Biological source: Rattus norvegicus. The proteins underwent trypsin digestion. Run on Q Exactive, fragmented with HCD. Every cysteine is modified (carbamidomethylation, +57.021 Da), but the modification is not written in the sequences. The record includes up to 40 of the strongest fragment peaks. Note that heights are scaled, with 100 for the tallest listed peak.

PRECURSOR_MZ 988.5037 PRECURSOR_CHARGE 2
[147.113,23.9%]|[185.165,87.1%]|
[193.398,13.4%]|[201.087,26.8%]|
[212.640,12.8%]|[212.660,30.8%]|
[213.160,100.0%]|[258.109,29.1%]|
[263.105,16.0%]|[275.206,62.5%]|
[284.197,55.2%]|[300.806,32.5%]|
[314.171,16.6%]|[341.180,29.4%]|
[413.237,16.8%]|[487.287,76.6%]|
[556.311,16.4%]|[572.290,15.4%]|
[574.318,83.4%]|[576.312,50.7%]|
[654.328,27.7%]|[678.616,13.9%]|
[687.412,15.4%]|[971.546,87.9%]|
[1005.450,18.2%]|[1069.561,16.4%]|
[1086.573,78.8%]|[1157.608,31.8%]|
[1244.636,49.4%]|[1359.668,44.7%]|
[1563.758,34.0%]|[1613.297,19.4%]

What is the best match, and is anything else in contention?
LVAEGFDSAN(deam)GINISPDKK
Estimated confidence: very strong, 99%
Other contenders: none found

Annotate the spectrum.
147.113 [y1]; 185.165 [a2]; 201.087 [int. AE]; 213.160 [b2]; 258.109 [int. AEG]; 275.206 [y2]; 284.197 [b3]; 341.180 [int. PDK]; 413.237 [b4]; 487.287 [y4]; 556.311 [y5-H2O]; 574.318 [y5]; 971.546 [y9]; 1005.450 [b10]; 1069.561 [y10-NH3]; 1086.573 [y10]; 1157.608 [y11]; 1244.636 [y12]; 1359.668 [y13]; 1563.758 [y15]

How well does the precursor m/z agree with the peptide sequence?
Theoretical m/z = 988.5022, thus error = +1.5 ppm.

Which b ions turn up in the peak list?
b2, b3, b4 and b10.

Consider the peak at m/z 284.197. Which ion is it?
At m/z 284.197 the ion is b3, which denotes the first 3 residues (LVA), charge 1+.